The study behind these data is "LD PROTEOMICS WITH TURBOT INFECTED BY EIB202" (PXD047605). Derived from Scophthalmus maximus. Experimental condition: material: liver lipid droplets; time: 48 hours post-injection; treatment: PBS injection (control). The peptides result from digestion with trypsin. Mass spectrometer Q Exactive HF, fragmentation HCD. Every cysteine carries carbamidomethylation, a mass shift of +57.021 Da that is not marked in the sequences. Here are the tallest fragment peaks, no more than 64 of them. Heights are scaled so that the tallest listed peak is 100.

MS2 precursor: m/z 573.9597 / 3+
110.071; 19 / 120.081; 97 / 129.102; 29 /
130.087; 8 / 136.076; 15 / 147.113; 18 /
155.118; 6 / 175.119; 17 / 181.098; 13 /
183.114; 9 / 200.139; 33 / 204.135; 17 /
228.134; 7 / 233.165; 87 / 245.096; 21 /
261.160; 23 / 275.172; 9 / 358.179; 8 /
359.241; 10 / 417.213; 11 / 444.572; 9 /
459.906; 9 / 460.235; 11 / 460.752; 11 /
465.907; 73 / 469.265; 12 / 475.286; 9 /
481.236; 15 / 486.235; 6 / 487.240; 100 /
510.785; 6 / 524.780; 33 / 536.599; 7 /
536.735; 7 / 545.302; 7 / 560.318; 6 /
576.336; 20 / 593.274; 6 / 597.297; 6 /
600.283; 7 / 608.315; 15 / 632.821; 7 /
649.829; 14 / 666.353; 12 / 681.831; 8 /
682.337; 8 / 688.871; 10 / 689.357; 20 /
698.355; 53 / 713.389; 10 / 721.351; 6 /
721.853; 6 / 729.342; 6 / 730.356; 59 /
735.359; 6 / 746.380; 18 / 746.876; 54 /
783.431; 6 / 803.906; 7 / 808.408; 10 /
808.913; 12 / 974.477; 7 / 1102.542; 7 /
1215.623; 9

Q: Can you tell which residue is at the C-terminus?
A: Lysine (K).

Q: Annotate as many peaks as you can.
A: 110.071 is imm(H), 120.081 is imm(F), 129.102 is y1-H2O, 130.087 is y1-NH3, 147.113 is y1, 204.135 is y2, 233.165 is a2, 245.096 is PM[Oxidation] internal, 261.160 is b2, 275.172 is y3, 358.179 is PM[Oxidation]I internal, 475.286 is y5, 486.235 is PM[Oxidation]IQ internal, 487.240 is b4-H2O, 576.336 is y6, 600.283 is PM[Oxidation]IQN internal, 608.315 is y11++, 649.829 is y12-CH4SO++, 681.831 is y12++, 682.337 is y12++ iso1, 698.355 is y13-CH4SO++, 713.389 is y7, 721.351 is y13-H2O++, 721.853 is y13-NH3++, 730.356 is y13++, 974.477 is y9, 1102.542 is y10, 1215.623 is y11

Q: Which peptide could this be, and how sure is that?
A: LFPM[Oxidation]IQNM[Oxidation]HTSLAGK
Match probability: 99%
Other contenders: nothing close

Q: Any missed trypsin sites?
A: None present.

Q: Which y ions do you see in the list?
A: y1, y2, y3, y5, y6, y7, y9, y10, y11, y12 and y13.

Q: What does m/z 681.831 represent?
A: The ion at m/z 681.831 is y12++, corresponding to the last 12 residues (MIQNMHTSLAGK), charge 2+.